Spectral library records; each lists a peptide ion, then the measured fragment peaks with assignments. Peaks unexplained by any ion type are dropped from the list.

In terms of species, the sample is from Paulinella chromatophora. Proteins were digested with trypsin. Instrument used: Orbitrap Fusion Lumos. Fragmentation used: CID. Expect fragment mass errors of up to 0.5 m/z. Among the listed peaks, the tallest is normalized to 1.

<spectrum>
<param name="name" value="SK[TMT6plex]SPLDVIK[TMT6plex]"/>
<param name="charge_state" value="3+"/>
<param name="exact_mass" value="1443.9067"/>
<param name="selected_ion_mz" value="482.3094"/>
<mz>857.5 742.5 703.4 589.5 588.4 570.4 535.4 533.4 532.3 526.5 490.3 489.3 469.9 457.3 445.3 429.5 420.3 377.2 376.3 371.8 352.2</mz>
<int>0.035 0.042 0.071 0.047 0.191 0.031 0.729 0.031 0.107 0.445 0.178 1.000 0.906 0.170 0.040 0.600 0.264 0.099 0.999 0.158 0.031</int>
<label>"b6" "b5" "y4" "y3+i" "y3" "y3-H2O" "b8(2+)" "b3+i" "b3" "b8-H2O(2+)" "y2+i" "y2" "b7-H2O(2+)" "y6(2+)" "b2" "b6(2+)" "b6-H2O(2+)" "y1+i" "y1" "b5(2+)" "y4(2+)"</label>
</spectrum>
Assignment confidence: high, 98%